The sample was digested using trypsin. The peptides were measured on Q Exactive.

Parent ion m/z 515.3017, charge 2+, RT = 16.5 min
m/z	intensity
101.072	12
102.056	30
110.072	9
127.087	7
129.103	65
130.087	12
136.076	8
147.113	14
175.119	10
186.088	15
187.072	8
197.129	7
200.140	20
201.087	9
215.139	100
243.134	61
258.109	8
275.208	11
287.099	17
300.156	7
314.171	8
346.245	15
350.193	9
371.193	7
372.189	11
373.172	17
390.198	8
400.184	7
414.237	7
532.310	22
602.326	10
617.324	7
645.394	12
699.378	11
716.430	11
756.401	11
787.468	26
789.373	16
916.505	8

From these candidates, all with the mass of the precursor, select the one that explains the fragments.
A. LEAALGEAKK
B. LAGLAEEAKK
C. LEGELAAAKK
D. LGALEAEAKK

Answer: A
How many b and y ions does each candidate match? 10 for A, 4 for B, 7 for C and 4 for D.

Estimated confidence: 99%
Fragment ions:
102.056  Imm-E
129.103  y1-H2O
130.087  y1-NH3
147.113  y1
187.072  internal GE
200.140  internal AK
201.087  internal EA
215.139  a2
243.134  b2
258.109  internal GEA
275.208  y2
300.156  internal LGE
314.171  b3
346.245  y3
371.193  internal ALGE
532.310  y5
645.394  y6
716.430  y7
787.468  y8
916.505  y9